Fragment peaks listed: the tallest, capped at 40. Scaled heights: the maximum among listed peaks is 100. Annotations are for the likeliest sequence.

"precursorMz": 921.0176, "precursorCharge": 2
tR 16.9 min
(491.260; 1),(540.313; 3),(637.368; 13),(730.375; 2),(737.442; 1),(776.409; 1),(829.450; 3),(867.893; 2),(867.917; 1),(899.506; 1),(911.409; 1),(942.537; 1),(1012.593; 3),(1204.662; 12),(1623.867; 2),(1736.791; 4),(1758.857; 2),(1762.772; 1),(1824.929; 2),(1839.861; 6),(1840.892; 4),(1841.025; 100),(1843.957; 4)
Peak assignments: {"1841.025": "precursor+", "637.368": "y7+", "1204.662": "b12+", "540.313": "y6+", "1012.593": "y10+", "829.450": "b9+", "730.375": "b8+", "1623.867": "b17+", "899.506": "y9+", "491.260": "int PPPGAA", "942.537": "b10+"}
Ranked matches:
  KATGAE(+14.02)ASVIYVPPPGAAK, long shot
  K(+14.02)ATGAEASVIYVPPPGAAK, long shot
Positional isomers that this scan does not fully resolve.

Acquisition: The sample was digested using trypsin. Measured on timsTOF Pro.